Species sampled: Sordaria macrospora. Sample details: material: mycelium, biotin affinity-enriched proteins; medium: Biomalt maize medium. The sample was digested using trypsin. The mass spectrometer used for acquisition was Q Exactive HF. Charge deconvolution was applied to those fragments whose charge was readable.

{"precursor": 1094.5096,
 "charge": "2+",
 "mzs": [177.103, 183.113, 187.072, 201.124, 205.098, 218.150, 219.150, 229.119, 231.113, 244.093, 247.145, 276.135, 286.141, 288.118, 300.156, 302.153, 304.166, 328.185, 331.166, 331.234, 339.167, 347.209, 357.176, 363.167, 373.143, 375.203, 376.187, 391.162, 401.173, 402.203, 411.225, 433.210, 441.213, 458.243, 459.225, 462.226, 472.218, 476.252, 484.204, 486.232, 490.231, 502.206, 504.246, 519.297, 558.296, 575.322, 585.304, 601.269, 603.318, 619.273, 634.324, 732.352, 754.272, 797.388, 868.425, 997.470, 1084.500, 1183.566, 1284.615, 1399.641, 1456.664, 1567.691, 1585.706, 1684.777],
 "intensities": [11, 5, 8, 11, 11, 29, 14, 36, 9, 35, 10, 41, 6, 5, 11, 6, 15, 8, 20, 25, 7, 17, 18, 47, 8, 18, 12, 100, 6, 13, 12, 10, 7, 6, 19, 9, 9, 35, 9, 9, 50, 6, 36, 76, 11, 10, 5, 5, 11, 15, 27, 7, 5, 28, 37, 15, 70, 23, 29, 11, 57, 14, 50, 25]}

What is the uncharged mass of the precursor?
Taking the proton mass 1.00728 off the m/z and then multiplying by 2 gives 2187.005 Da.

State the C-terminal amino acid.
Lysine, i.e. K.

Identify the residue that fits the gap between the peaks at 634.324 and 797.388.
Gap of 163.064 observed, consistent with residue mass 163.063 for tyrosine (Y).

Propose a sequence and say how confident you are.
IDAGFVEGDTVSEAYDGMIAK, 0.99

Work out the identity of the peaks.
DAGF internal: 391.16
y5: 519.30
y10: 1084.50
y14: 1456.66
y15: 1585.71
AGF internal: 276.14
y8: 868.43
b2: 229.12
b5: 504.25
a5: 476.25
DAG internal: 244.09
y12: 1284.62
y2: 218.15
y7: 797.39
y6: 634.32
y16: 1684.78
y3: 331.23
y11: 1183.57
b4: 357.18
AGFV internal: 375.20
GFV internal: 304.17
y9: 997.47
FV-CO internal: 219.15
y15-H2O: 1567.69
FVE internal: 376.19
y13: 1399.64
GF-CO internal: 177.10
a2: 201.12
b6: 603.32
b3: 300.16
GF internal: 205.10
a6: 575.32
FV internal: 247.15
GFVE internal: 433.21
b5-H2O: 486.23
DA internal: 187.07
b4-H2O: 339.17
b7: 732.35
GMI internal: 302.15
VEG internal: 286.14
b6-H2O: 585.30
SEA internal: 288.12